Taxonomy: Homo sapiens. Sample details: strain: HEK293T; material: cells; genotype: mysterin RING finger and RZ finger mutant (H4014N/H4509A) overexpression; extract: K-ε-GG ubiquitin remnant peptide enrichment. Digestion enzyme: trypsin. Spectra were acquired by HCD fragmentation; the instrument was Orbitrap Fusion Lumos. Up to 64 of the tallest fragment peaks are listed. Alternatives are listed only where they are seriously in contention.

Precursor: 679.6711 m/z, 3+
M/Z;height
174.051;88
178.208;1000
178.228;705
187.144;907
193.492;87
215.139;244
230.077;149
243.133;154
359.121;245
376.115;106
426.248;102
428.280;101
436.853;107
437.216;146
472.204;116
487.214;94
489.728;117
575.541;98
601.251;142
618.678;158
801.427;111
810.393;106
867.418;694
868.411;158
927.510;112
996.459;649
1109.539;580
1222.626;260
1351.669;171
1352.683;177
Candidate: TLNDELEIIEGMK(gg)FDR 99%
Modifications: a diglycine remnant of ubiquitin on K13; Explained intensity: 60%; Protein: 60 kDa heat shock protein, mitochondrial (HSPD1, P10809); Position in protein: 206-221; Species: Homo sapiens; Precursor neutral mass: 2035.991 Da; Order taken from the database: T1-L2, N3-L6, M12-K13, F14-R16
Assigned peaks:
187.144: a2
867.418: y6
996.459: y7
1109.539: y8
1222.626: y9
359.121: int(NDE)
215.139: b2
1352.683: y10 isotope
1351.669: y10
243.133: int(EL)
230.077: int(ND)
437.216: y3
489.728: y7-H2O^2+
472.204: int(LNDE)
810.393: y5